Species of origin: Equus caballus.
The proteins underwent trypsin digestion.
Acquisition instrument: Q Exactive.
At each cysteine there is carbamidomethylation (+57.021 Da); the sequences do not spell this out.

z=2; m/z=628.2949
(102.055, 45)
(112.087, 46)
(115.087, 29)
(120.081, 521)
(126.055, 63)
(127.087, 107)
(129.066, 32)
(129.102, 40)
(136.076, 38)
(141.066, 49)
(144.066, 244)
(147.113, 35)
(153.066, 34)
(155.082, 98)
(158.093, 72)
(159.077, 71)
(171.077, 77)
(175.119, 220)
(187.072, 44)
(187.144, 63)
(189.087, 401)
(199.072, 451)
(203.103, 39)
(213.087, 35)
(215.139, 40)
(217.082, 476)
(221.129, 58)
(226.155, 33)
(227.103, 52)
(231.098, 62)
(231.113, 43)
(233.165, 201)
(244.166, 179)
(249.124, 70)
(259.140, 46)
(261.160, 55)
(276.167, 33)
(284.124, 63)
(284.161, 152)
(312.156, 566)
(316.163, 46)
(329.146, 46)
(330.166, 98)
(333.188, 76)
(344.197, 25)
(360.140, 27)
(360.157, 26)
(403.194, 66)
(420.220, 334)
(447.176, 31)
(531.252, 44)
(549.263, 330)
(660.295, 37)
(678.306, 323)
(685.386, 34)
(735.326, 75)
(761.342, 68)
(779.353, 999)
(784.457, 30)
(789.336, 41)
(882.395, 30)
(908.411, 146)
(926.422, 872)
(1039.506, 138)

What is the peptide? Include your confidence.
DTLFTEESGTR (99%)

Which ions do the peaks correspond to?
y1+ 175.119
y2+ 276.167
y3+ 333.188
y4+ 420.220
y5+ 549.263
y6+ 678.306
y7+ 779.353
y8+ 926.422
y9+ 1039.506
b2+ 217.082
b3+ 330.166
y1-NH3+ 158.093
y2-NH3+ 259.140
y3-NH3+ 316.163
y4-NH3+ 403.194
y5-H2O+ 531.252
y6-H2O+ 660.295
y7-H2O+ 761.342
y8-H2O+ 908.411
b2-H2O+ 199.072
b3-H2O+ 312.156
a2+ 189.087
int. GT-H2O 141.066
int. GT 159.077
int. TL-CO 187.144
int. TE-CO 203.103
int. TE-H2O 213.087
int. TL 215.139
int. FT-CO 221.129
int. TE 231.098
int. FT-H2O 231.113
int. LF-CO 233.165
int. FT 249.124
int. LF 261.160
int. TEE 360.140
int. TEES 447.176
E immonium 102.055
R-NH3 immonium 112.087
F immonium 120.081

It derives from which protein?
Collagen alpha-1(XIV) chain (COL14A1, A0A9L0RD15), residues 1121 to 1131.

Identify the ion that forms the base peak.
That peak, m/z 779.353, is y7+: the last 7 residues (TEESGTR), charge 1+.

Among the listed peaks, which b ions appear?
b2 and b3.

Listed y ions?
y1, y2, y3, y4, y5, y6, y7, y8 and y9.